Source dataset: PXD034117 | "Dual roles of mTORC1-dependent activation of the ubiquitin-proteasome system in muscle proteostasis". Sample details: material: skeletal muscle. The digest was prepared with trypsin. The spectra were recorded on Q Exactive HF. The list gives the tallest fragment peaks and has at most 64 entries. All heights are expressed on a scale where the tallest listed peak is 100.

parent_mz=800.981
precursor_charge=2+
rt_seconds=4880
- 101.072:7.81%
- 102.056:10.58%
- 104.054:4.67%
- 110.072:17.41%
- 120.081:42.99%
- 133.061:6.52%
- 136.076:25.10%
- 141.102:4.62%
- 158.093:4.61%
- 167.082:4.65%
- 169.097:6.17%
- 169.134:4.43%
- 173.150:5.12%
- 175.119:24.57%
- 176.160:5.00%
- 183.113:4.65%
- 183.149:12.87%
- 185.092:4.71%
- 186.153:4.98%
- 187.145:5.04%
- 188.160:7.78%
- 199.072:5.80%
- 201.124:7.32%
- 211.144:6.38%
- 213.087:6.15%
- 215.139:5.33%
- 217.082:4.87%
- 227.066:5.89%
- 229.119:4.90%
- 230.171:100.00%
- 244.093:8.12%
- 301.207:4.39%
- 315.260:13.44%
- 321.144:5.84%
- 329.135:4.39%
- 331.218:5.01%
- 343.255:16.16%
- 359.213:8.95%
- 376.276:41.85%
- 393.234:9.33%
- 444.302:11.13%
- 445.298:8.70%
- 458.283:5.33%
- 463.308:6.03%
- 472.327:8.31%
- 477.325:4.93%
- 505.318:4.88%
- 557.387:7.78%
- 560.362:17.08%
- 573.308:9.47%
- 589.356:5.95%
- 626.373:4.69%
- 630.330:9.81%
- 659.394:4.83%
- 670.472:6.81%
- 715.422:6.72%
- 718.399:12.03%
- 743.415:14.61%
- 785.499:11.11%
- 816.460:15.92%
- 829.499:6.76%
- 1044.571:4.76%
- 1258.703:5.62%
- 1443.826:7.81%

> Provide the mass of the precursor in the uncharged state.
That works out to 1599.947 Da: (m/z − 1.00728) × 2.

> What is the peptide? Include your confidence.
#1 [TMT6plex]-LTILDQSEALIR, almost certain

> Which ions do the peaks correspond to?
[(101.072, "immonium Q"), (102.056, "immonium E"), (158.093, "y1-NH3"), (175.119, "y1"), (230.171, "tag ion"), (315.260, "a1"), (343.255, "b1"), (444.302, "b2"), (472.327, "y4"), (557.387, "b3"), (670.472, "b4"), (785.499, "b5"), (816.460, "y7"), (1044.571, "y9"), (1258.703, "y11")]

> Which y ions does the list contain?
y1, y4, y7, y9 and y11.

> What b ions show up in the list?
b1, b2, b3, b4 and b5.

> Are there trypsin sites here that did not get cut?
No missed sites.